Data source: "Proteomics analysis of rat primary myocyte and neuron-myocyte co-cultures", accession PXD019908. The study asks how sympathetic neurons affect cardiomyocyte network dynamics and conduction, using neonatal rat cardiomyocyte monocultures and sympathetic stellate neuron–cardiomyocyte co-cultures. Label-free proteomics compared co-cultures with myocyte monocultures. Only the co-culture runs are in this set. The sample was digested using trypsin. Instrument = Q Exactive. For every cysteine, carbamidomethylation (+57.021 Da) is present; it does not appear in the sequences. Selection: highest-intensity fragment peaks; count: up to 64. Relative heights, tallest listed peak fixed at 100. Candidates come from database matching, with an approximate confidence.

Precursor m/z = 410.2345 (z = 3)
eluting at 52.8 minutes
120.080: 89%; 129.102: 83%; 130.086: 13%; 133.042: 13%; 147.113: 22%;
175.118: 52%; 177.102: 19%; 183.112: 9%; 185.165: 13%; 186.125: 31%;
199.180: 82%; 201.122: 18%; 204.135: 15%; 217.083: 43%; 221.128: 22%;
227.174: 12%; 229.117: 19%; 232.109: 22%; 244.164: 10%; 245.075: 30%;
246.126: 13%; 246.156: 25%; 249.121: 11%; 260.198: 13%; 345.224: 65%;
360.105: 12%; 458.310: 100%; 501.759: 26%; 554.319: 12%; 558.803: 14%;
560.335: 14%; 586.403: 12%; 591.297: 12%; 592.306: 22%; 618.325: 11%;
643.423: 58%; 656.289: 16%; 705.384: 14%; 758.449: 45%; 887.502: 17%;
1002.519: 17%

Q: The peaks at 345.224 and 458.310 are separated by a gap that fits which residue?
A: It works out to 113.086, which fits leucine or isoleucine (L/I) (residue mass 113.084).

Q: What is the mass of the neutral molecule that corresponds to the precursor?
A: 1227.682 Da, obtained as 3 × (m/z − 1.00728).

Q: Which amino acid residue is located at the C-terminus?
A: That is arginine (R).

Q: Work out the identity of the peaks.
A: 175.118: y1, 186.125: int. GK, 199.180: a2, 201.122: int. LD-CO, 217.083: int. DE-CO, 227.174: b2, 229.117: int. LD, 245.075: int. DE, 246.156: y2, 345.224: y3, 360.105: int. DED, 458.310: y4, 501.759: y9++, 586.403: y5, 643.423: y6, 758.449: y7, 887.502: y8, 1002.519: y9

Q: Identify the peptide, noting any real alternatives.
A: LLDEDGKIVAR
Est. probability: 0.99
Other candidates: -